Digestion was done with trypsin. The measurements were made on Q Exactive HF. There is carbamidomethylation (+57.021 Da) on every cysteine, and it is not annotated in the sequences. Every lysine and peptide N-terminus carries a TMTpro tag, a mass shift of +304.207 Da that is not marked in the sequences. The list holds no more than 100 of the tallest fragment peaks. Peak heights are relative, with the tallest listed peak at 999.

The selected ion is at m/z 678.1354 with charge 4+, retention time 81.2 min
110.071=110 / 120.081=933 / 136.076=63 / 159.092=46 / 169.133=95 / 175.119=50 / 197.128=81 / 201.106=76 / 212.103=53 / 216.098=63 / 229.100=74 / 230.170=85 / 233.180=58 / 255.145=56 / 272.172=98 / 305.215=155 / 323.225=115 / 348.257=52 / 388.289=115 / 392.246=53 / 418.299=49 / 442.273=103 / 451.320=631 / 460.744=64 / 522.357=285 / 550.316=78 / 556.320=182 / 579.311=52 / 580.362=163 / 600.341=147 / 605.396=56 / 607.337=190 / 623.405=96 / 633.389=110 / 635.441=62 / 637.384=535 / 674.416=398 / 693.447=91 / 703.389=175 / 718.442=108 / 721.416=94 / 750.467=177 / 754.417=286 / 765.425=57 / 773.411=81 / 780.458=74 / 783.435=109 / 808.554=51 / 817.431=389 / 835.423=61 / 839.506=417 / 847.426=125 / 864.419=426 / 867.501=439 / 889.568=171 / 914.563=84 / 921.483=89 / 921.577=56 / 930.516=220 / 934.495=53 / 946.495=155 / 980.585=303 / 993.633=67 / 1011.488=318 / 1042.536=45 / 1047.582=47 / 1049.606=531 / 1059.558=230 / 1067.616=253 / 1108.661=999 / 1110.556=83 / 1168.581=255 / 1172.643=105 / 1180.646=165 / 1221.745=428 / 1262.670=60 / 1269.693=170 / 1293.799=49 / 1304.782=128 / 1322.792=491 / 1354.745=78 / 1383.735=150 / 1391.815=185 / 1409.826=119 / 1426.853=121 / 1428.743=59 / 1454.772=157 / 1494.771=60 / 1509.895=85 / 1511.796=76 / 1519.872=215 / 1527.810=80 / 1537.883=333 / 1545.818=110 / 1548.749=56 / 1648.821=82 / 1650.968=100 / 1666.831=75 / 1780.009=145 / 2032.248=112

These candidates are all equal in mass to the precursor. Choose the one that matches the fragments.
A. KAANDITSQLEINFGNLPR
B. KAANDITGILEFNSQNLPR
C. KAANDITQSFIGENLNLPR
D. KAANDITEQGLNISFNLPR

A. Tally of matched b and y ions: 17 for A, 7 for B, 9 for C and 7 for D.

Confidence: 0.99
Peak labels: y1 175.119, y2 272.172, y5 556.320, y6 703.389, y7 817.431, y8 930.516, y9 1059.558, y10 1172.643, b2 808.554, b4 993.633, b5 1108.661, b6 1221.745, b7 1322.792, b8 1409.826, b9 1537.883, b10 1650.968, b11 1780.009, y2-NH3 255.145, y9-NH3 1042.536, b7-H2O 1304.782, b8-H2O 1391.815, b9-H2O 1519.872, a9 1509.895, imm(F) 120.081, intact tag 305.215